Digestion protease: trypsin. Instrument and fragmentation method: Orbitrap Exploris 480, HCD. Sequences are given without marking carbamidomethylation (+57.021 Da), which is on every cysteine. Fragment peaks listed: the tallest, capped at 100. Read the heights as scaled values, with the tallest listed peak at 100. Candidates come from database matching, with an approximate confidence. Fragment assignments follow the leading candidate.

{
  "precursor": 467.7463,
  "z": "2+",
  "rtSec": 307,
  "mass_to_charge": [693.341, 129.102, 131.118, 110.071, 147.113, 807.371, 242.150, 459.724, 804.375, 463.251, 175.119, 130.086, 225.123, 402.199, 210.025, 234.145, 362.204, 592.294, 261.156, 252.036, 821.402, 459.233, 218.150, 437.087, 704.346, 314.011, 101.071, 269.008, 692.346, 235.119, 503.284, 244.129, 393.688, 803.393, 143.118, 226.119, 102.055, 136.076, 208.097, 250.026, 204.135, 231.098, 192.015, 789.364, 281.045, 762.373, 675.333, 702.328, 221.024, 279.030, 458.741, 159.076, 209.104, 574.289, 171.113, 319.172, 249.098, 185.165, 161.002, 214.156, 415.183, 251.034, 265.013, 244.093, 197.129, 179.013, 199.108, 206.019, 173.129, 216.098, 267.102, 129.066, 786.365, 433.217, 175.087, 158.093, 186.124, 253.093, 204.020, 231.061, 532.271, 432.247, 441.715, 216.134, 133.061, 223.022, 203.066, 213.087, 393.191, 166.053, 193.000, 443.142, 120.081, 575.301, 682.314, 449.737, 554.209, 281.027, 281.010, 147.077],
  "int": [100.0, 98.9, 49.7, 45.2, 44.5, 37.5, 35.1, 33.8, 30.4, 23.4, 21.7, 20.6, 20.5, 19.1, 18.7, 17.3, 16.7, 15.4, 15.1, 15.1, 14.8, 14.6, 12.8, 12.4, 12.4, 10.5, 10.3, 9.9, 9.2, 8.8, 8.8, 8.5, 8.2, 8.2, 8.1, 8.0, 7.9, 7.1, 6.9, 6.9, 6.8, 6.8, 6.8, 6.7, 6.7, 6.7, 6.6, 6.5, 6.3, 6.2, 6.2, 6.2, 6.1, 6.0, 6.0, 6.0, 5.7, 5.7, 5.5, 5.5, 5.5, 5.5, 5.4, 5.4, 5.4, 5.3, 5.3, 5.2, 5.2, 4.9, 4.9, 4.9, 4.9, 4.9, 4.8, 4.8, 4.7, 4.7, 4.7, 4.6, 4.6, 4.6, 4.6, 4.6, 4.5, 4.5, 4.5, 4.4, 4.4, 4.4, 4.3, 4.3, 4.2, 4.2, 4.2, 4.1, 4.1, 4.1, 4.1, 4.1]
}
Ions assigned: Imm-Q at 101.071; Imm-E at 102.055; y1-H2O at 129.102; y1-NH3 at 130.086; y1 at 147.113; a2 at 214.156; b2-NH3 at 225.123; b2 at 242.150; y2-NH3 at 244.129; y2 at 261.156; y3 at 362.204; y7-H2O++ at 402.199; prec-H2O++ at 458.741; prec-NH3++ at 459.233; y4 at 463.251; y5-H2O at 574.289; y5 at 592.294; y6-H2O at 675.333; y6 at 693.341; y7-H2O at 803.393; y7-NH3 at 804.375; y7 at 821.402
Peptide: LQTETTNK - high
PTMs: none | Elemental formula: C38H67N11O16 | Theoretical neutral mass: 933.4767 Da | Error: +1.4 ppm | Explained intensity: 45% | Backbone bonds with an ion: 7 of 7 | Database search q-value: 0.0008 | Observed mass: 933.478 Da | Stretches of unproven order: none
Further peaks fit a co-eluting peptide: KDDETLSK [z=2] - y2 at 234.145; y6 at 692.346; b6 at 702.328; b7 at 789.364; y7 at 807.371